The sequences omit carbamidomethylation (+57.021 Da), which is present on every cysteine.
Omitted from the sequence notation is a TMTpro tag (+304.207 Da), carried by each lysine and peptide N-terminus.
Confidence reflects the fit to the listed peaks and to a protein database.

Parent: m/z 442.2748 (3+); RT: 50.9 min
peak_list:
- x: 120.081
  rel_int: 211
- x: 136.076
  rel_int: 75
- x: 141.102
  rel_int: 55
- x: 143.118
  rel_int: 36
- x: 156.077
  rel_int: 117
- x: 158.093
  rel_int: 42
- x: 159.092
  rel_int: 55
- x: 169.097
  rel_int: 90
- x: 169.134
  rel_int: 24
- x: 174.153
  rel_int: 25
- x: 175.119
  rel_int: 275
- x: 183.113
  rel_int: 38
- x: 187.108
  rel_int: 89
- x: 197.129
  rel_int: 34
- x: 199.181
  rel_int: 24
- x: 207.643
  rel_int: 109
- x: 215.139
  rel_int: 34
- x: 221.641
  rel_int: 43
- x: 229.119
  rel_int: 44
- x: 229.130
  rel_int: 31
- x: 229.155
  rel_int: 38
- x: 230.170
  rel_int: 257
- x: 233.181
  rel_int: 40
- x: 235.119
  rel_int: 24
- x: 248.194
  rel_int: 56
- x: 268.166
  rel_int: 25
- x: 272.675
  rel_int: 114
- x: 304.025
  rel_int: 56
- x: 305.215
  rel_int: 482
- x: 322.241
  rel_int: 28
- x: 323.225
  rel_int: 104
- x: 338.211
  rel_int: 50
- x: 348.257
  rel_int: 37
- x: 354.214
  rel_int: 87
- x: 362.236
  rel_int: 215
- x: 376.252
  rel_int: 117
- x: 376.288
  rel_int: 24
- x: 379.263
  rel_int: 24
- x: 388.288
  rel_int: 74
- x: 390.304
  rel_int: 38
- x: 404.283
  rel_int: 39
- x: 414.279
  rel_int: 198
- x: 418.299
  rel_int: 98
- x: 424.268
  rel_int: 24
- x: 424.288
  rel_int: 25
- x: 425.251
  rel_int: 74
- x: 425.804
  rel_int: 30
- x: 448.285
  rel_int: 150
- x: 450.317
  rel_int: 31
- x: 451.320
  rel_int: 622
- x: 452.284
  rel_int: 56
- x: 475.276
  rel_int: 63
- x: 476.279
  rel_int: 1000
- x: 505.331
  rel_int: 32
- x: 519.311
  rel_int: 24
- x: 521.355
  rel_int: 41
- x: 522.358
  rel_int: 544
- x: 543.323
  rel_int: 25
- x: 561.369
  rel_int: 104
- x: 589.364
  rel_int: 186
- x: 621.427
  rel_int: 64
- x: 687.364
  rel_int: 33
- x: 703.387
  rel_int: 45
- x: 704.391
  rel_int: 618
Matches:
- GNLDVAK (confidence 99%)
Formula: C46[13C]14H103N11[15N]4O17
Monoisotopic mass: 1323.8007 Da
Precursor error: +1.4 ppm
Share of listed intensity explained: 55%
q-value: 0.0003
Neutral mass: 1323.803 Da
What each peak is: b2 476.279 | y1 451.320 | b4 704.391 | y2 522.358 | intact tag 305.215 | b1 362.236 | b3 589.364 | a2 448.285 | a3 561.369 | y3 621.427 | internal LD 229.119 | b4-NH3 687.364 | y2-NH3 505.331

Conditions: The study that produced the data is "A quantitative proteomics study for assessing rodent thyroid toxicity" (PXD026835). Sample origin: Rattus norvegicus. Male Wistar rats were fed the direct thyroid toxicant propylthiouracil or the indirect toxicant phenytoin at two doses for 2 or 4 weeks, or 4 weeks plus 2 weeks recovery, with vehicle-diet controls, to study thyroid toxicity by multi-omics. Liver and thyroid proteomes were measured in TMTpro 16-plex mixes, each combining treatment groups, controls and a pooled reference. The runs here are the two fractions of one liver TMT mix. Recorded for this sample: strain: Wistar (RjHan:WI), male; material: liver; fraction: 1. Peptides were produced with trypsin as the protease. Run on Q Exactive HF, fragmented with HCD.